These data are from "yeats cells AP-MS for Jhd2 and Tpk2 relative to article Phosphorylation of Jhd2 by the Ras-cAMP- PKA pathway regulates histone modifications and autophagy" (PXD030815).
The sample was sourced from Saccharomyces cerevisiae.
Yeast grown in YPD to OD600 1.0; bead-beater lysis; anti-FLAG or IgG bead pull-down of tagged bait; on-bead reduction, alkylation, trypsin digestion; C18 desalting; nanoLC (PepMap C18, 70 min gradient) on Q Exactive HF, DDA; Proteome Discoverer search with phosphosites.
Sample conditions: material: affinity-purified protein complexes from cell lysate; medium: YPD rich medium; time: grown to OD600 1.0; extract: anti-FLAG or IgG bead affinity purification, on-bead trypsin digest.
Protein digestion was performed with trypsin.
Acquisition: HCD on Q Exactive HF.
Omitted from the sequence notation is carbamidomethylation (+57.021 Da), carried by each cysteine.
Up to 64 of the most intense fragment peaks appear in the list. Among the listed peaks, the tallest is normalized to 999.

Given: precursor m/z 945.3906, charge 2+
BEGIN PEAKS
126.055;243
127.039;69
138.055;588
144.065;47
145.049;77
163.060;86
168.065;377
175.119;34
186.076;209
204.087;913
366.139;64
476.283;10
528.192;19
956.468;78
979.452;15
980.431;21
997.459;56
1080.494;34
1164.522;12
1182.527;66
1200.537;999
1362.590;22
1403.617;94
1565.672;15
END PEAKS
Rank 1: EDYN[Glycan:HexNAc2Hex3]STLR
How sure: fairly confident, 90%
Modified residues: an N-glycan of composition HexNAc2Hex3 on N4
Formula: C75H120N14O42
Mass error: -1.0 ppm
Intensity explained: 83%
Backbone bonds with an ion: 2 of 7
Neutral mass: 1888.767 Da
Peak labels: 1200.537 is Y1, 204.087 is ox HexNAc, 138.055 is ox HexNAc fragment, 168.065 is ox HexNAc-2H2O, 186.076 is ox HexNAc-H2O, 1403.617 is Y2, 366.139 is ox HexHexNAc, 997.459 is Y0, 144.065 is ox HexNAc fragment, 175.119 is y1, 528.192 is ox Hex2HexNAc, 1565.672 is Y3, 476.283 is y4